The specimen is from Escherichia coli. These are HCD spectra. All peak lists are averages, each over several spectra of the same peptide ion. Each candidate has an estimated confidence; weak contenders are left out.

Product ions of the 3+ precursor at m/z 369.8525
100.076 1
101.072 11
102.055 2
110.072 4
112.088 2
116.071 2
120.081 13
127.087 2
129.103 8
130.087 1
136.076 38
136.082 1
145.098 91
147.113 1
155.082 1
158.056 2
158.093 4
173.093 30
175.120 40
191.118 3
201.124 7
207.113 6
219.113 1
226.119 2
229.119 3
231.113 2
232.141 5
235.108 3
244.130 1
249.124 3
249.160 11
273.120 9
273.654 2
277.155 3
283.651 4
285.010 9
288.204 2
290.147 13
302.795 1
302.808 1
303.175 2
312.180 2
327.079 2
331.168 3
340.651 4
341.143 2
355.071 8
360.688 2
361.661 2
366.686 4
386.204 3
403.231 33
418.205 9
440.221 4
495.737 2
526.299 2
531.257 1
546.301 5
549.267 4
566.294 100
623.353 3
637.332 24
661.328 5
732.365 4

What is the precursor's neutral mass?
From (m/z − 1.00728) × 3 we get 1106.536 Da.

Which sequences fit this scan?
#1 VEFADKGEGR, 0.99

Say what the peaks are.
175.120 is y1; 232.141 is y2; 418.205 is y4; 546.301 is y5; 273.654 is y5++; 661.328 is y6; 331.168 is y6++; 732.365 is y7; 366.686 is y7++; 440.221 is y8++; 229.119 is b2; 158.093 is y1-NH3; 495.737 is y9-H2O++; 201.124 is a2; 102.055 is immonium E; 112.088 is immonium R-NH3; 120.081 is immonium F

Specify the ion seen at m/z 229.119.
Peak at m/z 229.119, assigned b2: the first 2 residues (VE), charge 1+.

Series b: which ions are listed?
b2.

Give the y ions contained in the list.
y1, y2, y4, y5, y6, y7 and y8.